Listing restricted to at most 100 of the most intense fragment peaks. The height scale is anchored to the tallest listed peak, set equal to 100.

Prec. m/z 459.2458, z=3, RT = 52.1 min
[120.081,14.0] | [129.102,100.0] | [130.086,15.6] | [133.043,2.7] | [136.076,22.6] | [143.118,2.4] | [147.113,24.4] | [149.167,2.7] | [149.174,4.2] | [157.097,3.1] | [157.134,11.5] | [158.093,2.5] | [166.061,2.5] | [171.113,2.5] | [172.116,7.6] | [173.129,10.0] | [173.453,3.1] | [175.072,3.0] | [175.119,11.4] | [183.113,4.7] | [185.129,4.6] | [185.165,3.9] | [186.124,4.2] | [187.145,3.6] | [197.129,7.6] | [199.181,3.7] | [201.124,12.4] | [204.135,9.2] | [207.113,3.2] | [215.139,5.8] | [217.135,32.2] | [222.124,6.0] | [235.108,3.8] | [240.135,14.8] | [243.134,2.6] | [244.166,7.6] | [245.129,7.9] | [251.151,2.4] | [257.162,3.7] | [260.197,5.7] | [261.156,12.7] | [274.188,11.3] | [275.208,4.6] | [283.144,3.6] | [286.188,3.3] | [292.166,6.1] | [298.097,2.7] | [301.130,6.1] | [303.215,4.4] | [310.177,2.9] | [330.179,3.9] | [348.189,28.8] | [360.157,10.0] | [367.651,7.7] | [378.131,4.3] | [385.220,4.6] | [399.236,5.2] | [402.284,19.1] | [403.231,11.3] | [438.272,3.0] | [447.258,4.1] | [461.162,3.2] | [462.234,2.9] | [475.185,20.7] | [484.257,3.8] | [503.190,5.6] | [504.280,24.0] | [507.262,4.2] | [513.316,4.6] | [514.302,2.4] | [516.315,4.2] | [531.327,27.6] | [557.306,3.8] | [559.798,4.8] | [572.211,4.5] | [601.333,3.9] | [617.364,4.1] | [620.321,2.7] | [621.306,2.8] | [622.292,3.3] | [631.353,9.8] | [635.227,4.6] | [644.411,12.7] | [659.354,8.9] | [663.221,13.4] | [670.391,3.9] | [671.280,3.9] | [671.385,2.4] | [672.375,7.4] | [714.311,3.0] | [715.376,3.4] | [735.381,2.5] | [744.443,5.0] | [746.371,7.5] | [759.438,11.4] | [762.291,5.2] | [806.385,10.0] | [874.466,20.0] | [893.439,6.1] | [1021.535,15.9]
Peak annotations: 147.113: y1, 303.215: y2, 402.284: y3, 531.327: y4, 644.411: y5, 759.438: y6, 874.466: y7, 1021.535: y8, 559.798: y9++, 129.102: y1-H2O, 130.086: y1-NH3, 286.188: y2-NH3, 513.316: y4-H2O, 514.302: y4-NH3, 257.162: y4-H2O++, 240.135: b2-H2O, 484.257: b4-H2O, 714.311: b6-H2O, 360.157: int(PFD), 378.131: int(FDD), 385.220: int(EVR), 475.185: int(PFDD), 120.081: immonium F
Call: EKPFDDIEVRK - 0.99
PTMs: none
Chemical formula: C61H98N16O20
Calculated mass: 1374.7143 Da
Error: +0.9 ppm
Share of listed intensity explained: 41%
Neutral mass: 1374.716 Da

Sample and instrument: Species of origin: Fusobacterium nucleatum subsp. nucleatum ATCC 23726. Experimental condition: strain: ATCC 23726; material: cells; genome: NZ_CP028109.1. Proteins were cut into peptides with trypsin. Acquisition details: instrument Orbitrap Fusion, fragmentation HCD.